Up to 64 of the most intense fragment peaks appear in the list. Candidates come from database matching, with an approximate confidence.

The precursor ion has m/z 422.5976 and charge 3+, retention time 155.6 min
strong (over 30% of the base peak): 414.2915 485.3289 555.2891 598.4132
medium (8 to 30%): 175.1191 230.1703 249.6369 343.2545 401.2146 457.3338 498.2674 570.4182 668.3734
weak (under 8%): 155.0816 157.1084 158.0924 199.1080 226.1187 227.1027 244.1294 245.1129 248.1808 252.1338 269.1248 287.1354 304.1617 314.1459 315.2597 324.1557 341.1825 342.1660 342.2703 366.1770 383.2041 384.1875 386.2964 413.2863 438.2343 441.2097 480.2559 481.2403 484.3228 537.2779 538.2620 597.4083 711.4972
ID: [TMT6plex]-LAALLGPPER
Probability: 99%
PTMs: a TMT 6/10/11-plex tag on the N-terminus; Chemical formula: C55[13C]4H101N14[15N]O15; Calculated mass: 1264.7706 Da; Intensity explained: 93%; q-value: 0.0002; Source protein: UMP-CMP kinase 2, mitochondrial (CMPK2, Q5EBM0); Location: 62-71; Taxon: Homo sapiens; Measured neutral mass: 1264.771 Da; Residues whose order the peaks leave open: none
Peak assignments:
175.12  y1
304.16  y2
401.21  y3
498.27  y4
249.64  y4++
555.29  y5
668.37  y6
343.25  b1
414.29  b2
485.33  b3
598.41  b4
711.50  b5
157.11  y1-H2O
158.09  y1-NH3
287.14  y2-NH3
383.20  y3-H2O
384.19  y3-NH3
480.26  y4-H2O
481.24  y4-NH3
537.28  y5-H2O
538.26  y5-NH3
315.26  a1
386.30  a2
457.33  a3
570.42  a4
155.08  internal-GP
199.11  internal-PE-CO
227.10  internal-PE
252.13  internal-GPP
324.16  internal-PPE
230.17  whole tag

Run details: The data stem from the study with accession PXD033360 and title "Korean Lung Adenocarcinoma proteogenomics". The analysed material came from Homo sapiens. Recorded for this sample: material: lung tissue; clinical group: never-smoker lung adenocarcinoma without EGFR or ALK alteration; extract: tryptic peptides, high-pH reversed-phase fraction, global proteome; fraction: 1. Proteins were digested with trypsin. Setup: Q Exactive, HCD.